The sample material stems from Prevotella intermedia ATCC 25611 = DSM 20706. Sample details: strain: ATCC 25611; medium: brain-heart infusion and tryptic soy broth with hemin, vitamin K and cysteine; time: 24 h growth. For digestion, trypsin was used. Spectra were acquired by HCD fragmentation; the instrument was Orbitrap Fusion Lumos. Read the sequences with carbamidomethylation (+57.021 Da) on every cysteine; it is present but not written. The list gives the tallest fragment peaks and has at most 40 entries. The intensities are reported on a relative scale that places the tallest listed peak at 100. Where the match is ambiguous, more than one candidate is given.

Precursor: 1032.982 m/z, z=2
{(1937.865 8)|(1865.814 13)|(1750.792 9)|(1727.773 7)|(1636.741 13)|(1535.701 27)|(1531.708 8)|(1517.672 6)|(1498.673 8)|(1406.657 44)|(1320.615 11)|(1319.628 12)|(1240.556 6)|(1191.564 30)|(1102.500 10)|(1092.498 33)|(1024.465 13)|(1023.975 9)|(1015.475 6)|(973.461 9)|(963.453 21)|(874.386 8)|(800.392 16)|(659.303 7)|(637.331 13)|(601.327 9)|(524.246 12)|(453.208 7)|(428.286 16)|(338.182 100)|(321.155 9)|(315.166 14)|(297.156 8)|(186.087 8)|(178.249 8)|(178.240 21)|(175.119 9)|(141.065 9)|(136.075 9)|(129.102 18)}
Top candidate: KADNTESQVEYYLADYR (prob. 0.99)
PTMs: none | Formula: C90H133N23O33 | Theoretical neutral mass: 2063.9436 Da | Cleavages seen: 15 of 16 | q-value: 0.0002
Explained peaks:
{(1937.865 8) <unassigned>|(1865.814 13) <y15>|(1750.792 9) <y14>|(1727.773 7) <b15>|(1636.741 13) <y13>|(1535.701 27) <y12>|(1531.708 8) <unassigned>|(1517.672 6) <unassigned>|(1498.673 8) <unassigned>|(1406.657 44) <y11>|(1320.615 11) <unassigned>|(1319.628 12) <y10>|(1240.556 6) <unassigned>|(1191.564 30) <y9>|(1102.500 10) <b10>|(1092.498 33) <y8>|(1024.465 13) <precursor-NH3^2>|(1023.975 9) <precursor-H2O^2>|(1015.475 6) <unassigned>|(973.461 9) <b9>|(963.453 21) <y7>|(874.386 8) <b8>|(800.392 16) <y6>|(659.303 7) <b6>|(637.331 13) <y5>|(601.327 9) <unassigned>|(524.246 12) <y4>|(453.208 7) <y3>|(428.286 16) <unassigned>|(338.182 100) <y2>|(321.155 9) <y2-NH3>|(315.166 14) <b3>|(297.156 8) <b3-H2O>|(186.087 8) <unassigned>|(178.249 8) <unassigned>|(178.240 21) <unassigned>|(175.119 9) <y1>|(141.065 9) <unassigned>|(136.075 9) <immonium Y>|(129.102 18) <unassigned>}